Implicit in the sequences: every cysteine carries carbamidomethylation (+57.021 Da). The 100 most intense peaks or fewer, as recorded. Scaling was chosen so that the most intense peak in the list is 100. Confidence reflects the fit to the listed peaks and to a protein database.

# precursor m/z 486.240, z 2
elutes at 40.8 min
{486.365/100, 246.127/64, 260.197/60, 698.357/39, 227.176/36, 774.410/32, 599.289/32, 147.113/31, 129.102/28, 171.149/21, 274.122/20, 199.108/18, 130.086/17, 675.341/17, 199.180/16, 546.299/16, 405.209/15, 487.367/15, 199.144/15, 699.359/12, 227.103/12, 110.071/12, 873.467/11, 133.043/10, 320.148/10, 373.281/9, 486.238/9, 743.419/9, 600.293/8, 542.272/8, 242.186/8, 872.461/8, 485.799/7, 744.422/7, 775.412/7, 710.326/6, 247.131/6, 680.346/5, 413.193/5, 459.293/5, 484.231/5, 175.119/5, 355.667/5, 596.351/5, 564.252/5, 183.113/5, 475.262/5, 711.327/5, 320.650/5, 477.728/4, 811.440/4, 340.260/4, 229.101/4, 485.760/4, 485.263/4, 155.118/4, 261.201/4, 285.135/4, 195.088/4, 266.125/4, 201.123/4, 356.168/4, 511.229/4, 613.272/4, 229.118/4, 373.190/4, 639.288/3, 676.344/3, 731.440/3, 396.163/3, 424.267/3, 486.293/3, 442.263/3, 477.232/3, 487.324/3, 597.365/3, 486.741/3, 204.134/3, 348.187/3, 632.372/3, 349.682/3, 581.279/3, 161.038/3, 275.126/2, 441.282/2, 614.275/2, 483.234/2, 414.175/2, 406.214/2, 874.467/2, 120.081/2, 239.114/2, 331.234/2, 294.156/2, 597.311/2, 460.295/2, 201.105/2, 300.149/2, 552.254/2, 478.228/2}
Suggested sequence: CLVGHGGSGK (prob. 99%)
Modifications: only the fixed ones
Elemental formula: C39H66N14O13S
Calculated monoisotopic mass: 970.4654 Da
Matched intensity: 37%
Peptide ends: one end was not made by the enzyme
Order not shown by the fragments: G7-S8
Fragment matches: Imm-H at 110.071, y(1)-H2O at 129.102, y(1)-NH3 at 130.086, a(1) at 133.043, y(1) at 147.113, y(2) at 204.134, a(2) at 246.127, a(2) isotope at 247.131, b(2) at 274.122, b(2) isotope at 275.126, int. VGH at 294.156, y(7)++ at 300.149, y(4) at 348.187, y(8)++ at 349.682, b(3) at 373.190, y(5) at 405.209, y(5) isotope at 406.214, p-H2O++ at 477.232, p-NH3++ at 477.728, p-NH3++ isotope at 478.228, p++ at 486.238, p++ isotope at 486.741, y(6) at 542.272, y(7)-H2O at 581.279, y(7) at 599.289, y(7) isotope at 600.293, y(8)-H2O at 680.346, y(8) at 698.357, y(8) isotope at 699.359, y(9) at 811.440

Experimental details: Derived from Dehalobacter restrictus. Protease: trypsin. Instrument: Orbitrap Exploris 480 (fragmentation by HCD).